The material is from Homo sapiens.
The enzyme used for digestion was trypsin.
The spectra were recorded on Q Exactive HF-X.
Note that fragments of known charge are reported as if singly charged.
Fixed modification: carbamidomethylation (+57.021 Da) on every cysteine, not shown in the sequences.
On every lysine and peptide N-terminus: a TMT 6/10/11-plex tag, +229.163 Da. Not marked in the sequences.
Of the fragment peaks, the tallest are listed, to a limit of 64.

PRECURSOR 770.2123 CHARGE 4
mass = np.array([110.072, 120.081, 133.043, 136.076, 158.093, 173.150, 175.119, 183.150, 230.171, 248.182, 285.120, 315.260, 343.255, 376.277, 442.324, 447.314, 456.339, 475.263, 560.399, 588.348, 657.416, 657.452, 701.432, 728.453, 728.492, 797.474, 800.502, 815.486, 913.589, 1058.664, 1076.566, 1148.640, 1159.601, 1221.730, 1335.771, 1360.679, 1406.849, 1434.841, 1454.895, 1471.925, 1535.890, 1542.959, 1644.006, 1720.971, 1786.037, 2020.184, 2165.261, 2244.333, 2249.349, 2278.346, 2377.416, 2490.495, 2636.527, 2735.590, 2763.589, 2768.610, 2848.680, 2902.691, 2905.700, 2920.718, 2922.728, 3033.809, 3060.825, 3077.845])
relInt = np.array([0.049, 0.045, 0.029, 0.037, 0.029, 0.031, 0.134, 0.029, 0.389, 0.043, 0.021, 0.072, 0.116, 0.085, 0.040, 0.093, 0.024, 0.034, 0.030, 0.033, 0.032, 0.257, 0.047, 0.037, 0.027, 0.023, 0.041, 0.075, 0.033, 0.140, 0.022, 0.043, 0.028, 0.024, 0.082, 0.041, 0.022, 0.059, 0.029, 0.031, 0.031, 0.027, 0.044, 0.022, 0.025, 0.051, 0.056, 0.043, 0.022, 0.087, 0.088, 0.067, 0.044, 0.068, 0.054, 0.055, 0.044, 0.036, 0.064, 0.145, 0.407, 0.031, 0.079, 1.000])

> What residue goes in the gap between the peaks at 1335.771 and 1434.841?
The gap equals 99.070 and corresponds to valine (V), which has a residue mass of 99.068.

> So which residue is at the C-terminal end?
R, that is, arginine.

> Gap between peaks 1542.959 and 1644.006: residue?
The gap is 101.047, which matches threonine (T), residue mass 101.048.

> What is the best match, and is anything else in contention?
IVSGKDYNVTANSKLVIITAGAR (99%)

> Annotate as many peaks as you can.
175.119 (y1), 475.263 (y5), 588.348 (y6), 701.432 (y7), 800.502 (y8), 913.589 (y9), 1471.925 (y12), 1542.959 (y13), 1644.006 (y14), 2020.184 (y17), 2636.527 (y21), 2735.590 (y22), 343.255 (b1), 442.324 (b2), 1058.664 (b6), 1221.730 (b7), 1335.771 (b8), 1434.841 (b9), 1535.890 (b10), 1720.971 (b12), 2165.261 (b14), 2278.346 (b15), 2377.416 (b16), 2490.495 (b17), 158.093 (y1-NH3), 1454.895 (y12-NH3), 315.260 (a1), 1406.849 (a9), 3077.845 (precursor), 657.452 (int. SKLV), 136.076 (imm(Y)), 230.171 (cleaved tag)

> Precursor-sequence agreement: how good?
Calculated m/z 770.2127 implies an error of -0.5 ppm.

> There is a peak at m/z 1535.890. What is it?
For m/z 1535.890, the assignment is b10: the first 10 residues (IVSGKDYNVT), charge 1+.

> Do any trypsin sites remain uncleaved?
Yes: after K5 and K14 (2 in all).